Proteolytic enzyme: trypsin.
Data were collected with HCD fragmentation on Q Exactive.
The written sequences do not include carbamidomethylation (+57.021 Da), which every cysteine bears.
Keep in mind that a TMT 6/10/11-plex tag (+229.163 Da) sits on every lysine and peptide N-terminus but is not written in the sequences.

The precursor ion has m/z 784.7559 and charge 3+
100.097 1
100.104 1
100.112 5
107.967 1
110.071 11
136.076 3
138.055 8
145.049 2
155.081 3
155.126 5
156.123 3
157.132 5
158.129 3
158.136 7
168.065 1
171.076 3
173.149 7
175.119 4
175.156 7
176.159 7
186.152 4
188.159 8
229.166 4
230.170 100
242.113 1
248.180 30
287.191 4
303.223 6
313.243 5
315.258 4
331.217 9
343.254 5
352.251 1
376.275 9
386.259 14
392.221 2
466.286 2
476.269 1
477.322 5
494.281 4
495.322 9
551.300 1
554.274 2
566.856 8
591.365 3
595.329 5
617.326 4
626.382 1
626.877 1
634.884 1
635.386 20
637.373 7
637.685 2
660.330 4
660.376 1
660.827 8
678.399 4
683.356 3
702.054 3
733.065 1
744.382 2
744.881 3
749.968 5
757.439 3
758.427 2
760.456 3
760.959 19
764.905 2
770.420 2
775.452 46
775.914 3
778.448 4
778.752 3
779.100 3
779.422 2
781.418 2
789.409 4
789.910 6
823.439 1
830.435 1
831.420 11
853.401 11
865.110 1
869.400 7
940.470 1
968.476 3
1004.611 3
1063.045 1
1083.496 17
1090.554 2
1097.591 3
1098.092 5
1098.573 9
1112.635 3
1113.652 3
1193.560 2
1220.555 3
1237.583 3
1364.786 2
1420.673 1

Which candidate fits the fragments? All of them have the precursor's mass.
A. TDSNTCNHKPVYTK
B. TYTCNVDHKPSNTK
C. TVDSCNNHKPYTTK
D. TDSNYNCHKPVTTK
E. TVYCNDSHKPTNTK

Answer: B

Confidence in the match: 99%
Annotated peaks:
230.170 intact tag
775.452 y5
635.386 y7^2
1083.496 b7
110.071 imm(H)
376.275 y1
331.217 b1
566.856 y6^2
869.400 b5
303.223 a1
789.910 b9^2 isotope
477.322 y2
595.329 b3
494.281 b2
789.409 b9^2
678.399 y4
778.752 precursor-H2O^3
591.365 y3
757.439 y5-H2O
136.076 imm(Y)
1220.555 b8
968.476 b6
466.286 a2
758.427 y5-NH3
940.470 a6
476.269 b2-H2O
626.382 y7-H2O^2
626.877 y7-NH3^2